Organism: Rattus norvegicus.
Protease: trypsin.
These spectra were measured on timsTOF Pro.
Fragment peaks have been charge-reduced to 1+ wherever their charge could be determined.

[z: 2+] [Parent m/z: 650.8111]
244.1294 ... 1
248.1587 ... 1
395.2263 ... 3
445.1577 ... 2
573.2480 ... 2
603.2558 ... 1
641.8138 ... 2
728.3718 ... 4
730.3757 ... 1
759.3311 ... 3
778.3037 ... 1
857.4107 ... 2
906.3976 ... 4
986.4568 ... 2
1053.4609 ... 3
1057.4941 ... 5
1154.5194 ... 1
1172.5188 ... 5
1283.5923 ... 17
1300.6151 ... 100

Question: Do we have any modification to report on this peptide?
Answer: Negative.

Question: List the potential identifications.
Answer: KDAEEWFFTK
Chance of being right: 99%

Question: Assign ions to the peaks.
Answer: [(1300.6151, "precursor"), (1057.4941, "y8"), (1172.5188, "y9"), (728.3718, "y5"), (906.3976, "b7"), (1053.4609, "b8"), (395.2263, "y3"), (759.3311, "b6"), (573.2480, "b5"), (857.4107, "y6"), (986.4568, "y7"), (244.1294, "b2"), (248.1587, "y2")]

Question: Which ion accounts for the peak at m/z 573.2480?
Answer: Peak at m/z 573.2480, assigned b5: the first 5 residues (KDAEE), charge 1+.

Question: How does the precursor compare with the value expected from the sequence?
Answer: Theoretical m/z = 650.8141, thus error = -4.5 ppm.

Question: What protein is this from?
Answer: Keratin, type I cytoskeletal 42 (Krt42, Q6IFU7), residues 279 to 288 (other genes whose proteins hold it: 1).

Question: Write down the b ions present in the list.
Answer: b2, b5, b6, b7 and b8.